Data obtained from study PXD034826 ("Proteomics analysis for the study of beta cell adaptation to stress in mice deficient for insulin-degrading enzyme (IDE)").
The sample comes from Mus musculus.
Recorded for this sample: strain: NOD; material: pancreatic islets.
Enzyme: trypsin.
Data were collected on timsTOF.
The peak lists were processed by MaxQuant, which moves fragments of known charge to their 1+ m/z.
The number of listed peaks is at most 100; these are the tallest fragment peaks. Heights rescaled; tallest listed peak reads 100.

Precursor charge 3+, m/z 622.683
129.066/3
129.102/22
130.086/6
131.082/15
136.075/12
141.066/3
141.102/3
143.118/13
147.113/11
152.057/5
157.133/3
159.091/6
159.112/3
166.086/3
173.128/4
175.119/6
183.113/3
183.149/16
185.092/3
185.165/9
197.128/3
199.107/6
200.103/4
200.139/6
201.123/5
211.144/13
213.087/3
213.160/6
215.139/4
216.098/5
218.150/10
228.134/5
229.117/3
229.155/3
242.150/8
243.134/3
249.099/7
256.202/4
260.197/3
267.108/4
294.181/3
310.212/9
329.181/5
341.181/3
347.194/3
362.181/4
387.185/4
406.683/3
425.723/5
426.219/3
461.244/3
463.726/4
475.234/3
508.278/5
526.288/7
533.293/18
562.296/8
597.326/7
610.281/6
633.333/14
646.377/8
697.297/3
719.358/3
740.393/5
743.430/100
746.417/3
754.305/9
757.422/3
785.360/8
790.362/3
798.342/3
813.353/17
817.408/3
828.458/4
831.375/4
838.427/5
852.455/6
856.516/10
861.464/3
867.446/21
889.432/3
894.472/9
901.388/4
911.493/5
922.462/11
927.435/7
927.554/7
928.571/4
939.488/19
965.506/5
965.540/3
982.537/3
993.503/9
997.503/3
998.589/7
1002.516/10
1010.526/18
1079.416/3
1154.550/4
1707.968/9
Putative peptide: [Carbamidomethyl]-TPDKLQQAALPIVSEAK (60%); or TPD[Carbamidomethyl]KLQQAALPIVSEAK (5%); or another sequence or form (35%)
Fragment assignments (top candidate):
y1	147.113
y2	218.150
y3	347.194
y5	533.293
y6	646.377
y7	743.430
y8	856.516
y9	927.554
y10	998.589
y16	1707.968
b6	740.393
b8	939.488
b9	1010.526
y1-H2O	129.102
y1-NH3	130.086
y2-H2O	200.139
y2-NH3	201.123
y3-H2O	329.181
b7-H2O^2	425.723
b7-NH3^2	426.219
b8-NH3	922.462
b8-H2O^2	461.244
b9-NH3	993.503
a1	131.082
a2	228.134
a8	911.493
a9	982.537
LP-CO internal	183.149
PD-CO internal	185.092
IV-CO internal	185.165
QA internal	200.103
LP internal	211.144
PD internal	213.087
IV internal	213.160
LQ internal	242.150
PIV internal	310.212
PDK internal	341.181
VSEA internal	387.185
PIVSE internal	526.288
PIVSEA internal	597.326